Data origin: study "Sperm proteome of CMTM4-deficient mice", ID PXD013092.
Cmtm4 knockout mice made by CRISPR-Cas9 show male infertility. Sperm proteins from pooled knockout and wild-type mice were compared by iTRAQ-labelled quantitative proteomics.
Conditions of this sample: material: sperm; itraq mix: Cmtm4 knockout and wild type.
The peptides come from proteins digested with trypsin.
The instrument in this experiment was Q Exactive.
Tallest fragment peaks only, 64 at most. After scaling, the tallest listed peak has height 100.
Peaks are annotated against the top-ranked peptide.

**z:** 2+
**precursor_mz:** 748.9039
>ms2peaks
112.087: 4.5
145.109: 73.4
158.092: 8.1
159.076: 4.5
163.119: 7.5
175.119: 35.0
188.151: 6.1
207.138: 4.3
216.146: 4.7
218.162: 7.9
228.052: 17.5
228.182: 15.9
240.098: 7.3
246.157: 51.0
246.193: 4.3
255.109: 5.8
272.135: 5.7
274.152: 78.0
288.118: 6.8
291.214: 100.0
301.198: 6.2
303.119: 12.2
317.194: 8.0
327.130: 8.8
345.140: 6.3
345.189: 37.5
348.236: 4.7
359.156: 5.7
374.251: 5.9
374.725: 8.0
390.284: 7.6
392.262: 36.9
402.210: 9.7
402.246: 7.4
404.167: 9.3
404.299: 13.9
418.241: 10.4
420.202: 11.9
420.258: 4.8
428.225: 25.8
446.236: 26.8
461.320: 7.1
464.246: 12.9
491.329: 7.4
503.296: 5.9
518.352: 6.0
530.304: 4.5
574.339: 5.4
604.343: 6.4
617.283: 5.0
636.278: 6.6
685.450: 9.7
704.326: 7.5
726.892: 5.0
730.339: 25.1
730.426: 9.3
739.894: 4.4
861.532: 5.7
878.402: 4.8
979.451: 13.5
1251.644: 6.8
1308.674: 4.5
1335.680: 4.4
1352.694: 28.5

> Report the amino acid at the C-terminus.
That is arginine (R).

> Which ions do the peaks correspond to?
y1 +R: 175.119
y3 +MN: 420.202
y5 +SE: 636.278
y7 +EI: 878.402
y8 +T: 979.451
y9 +K[iTRAQ4plex]: 1251.644
b1 +[iTRAQ4plex]-T: 246.157
b2 +K[iTRAQ4plex]: 518.352
b5 +TEI: 861.532
y1-NH3: 158.092
y2-NH3: 272.135
b4-H2O: 730.426
b7-H2O(2+): 530.304
a1: 218.162
parent-H2O(2+): 739.894
immonium R-NH3: 112.087
whole tag: 145.109

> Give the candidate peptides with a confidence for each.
{"[iTRAQ4plex]-TK[iTRAQ4plex]TEISEMNR": "secure"}

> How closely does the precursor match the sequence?
Against the calculated m/z of 748.9027, the error is +1.6 ppm.

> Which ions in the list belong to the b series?
b1, b2 and b5.

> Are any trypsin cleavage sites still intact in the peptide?
After K2; 1 in total.